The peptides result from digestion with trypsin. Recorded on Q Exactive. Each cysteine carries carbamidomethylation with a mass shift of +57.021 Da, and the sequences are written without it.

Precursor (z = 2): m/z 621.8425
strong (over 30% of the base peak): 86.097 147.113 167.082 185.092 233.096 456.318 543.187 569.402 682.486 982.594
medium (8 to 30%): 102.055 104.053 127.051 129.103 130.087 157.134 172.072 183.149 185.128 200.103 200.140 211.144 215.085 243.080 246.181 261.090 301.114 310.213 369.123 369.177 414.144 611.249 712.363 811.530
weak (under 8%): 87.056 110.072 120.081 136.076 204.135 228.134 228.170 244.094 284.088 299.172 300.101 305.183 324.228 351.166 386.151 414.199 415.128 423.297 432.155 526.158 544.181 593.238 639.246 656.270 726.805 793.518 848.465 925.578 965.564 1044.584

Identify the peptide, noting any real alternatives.
* EMGNEILPIVK (99%)

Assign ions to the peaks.
immonium L/I 86.097; immonium N 87.056; a1+ 102.055; immonium M 104.053; y1-H2O+ 129.103; y1-NH3+ 130.087; y1+ 147.113; GN internal 172.072; LP-CO internal 183.149; LP internal 211.144; y2-H2O+ 228.170; a2+ 233.096; b2-H2O+ 243.080; NE internal 244.094; y2+ 246.181; b2+ 261.090; b3-H2O+ 300.101; GNE internal 301.114; PIV internal 310.213; ILP internal 324.228; b4-H2O+ 414.144; GNEI internal 414.199; b4-NH3+ 415.128; LPIV internal 423.297; b4+ 432.155; y4+ 456.318; b5-H2O+ 543.187; b5-H2O+ isotope 544.181; y5+ 569.402; b6-H2O+ 656.270; y6+ 682.486; y7-H2O+ 793.518; y7+ 811.530; y8+ 925.578; y9-NH3+ 965.564; y9+ 982.594